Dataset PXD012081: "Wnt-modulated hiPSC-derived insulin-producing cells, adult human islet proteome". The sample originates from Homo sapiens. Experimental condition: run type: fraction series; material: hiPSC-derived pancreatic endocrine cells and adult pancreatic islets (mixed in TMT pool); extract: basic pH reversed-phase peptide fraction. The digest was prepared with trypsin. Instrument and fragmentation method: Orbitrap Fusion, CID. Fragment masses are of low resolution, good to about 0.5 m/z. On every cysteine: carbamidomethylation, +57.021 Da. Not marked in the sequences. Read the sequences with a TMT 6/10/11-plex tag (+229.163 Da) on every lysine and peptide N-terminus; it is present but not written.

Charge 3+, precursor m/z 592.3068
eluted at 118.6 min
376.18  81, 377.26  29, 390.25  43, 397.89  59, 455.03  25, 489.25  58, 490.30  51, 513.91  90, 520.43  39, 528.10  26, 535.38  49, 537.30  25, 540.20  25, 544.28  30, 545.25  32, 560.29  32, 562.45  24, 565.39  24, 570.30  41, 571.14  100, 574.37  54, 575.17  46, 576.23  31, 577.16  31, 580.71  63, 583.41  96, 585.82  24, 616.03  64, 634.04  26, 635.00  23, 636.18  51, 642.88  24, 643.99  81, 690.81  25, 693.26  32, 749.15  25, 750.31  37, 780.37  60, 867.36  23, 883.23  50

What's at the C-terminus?
It is arginine (R).

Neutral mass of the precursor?
It is 1773.899 Da, since (m/z − 1.00728) × 3 gives that value.

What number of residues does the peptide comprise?
Peptide length = 12 residues.

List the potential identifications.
{"IFPYEM[Oxidation]LM[Oxidation]VTNR": "99%"}

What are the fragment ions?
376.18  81 ?, 377.26  29 ?, 390.25  43 y3, 397.89  59 ?, 455.03  25 ?, 489.25  58 y4, 490.30  51 ?, 513.91  90 b6^2, 520.43  39 ?, 528.10  26 ?, 535.38  49 ?, 537.30  25 ?, 540.20  25 ?, 544.28  30 ?, 545.25  32 ?, 560.29  32 ?, 562.45  24 ?, 565.39  24 ?, 570.30  41 b7^2, 571.14  100 ?, 574.37  54 ?, 575.17  46 ?, 576.23  31 ?, 577.16  31 ?, 580.71  63 ?, 583.41  96 ?, 585.82  24 y9-H2O^2, 616.03  64 ?, 634.04  26 ?, 635.00  23 ?, 636.18  51 y5, 642.88  24 ?, 643.99  81 b8^2, 690.81  25 ?, 693.26  32 b9^2, 749.15  25 y6, 750.31  37 b4, 780.37  60 ?, 867.36  23 ?, 883.23  50 ?

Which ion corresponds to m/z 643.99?
m/z 643.99 represents b8^2, namely the first 8 residues (IFPYEMLM), charge 2+.

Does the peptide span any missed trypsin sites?
Missed cleavages: none.

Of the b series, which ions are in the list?
b4, b6, b7, b8 and b9.

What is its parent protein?
Actin-binding LIM protein 1 (ABLIM1, O14639), residues 715 to 726.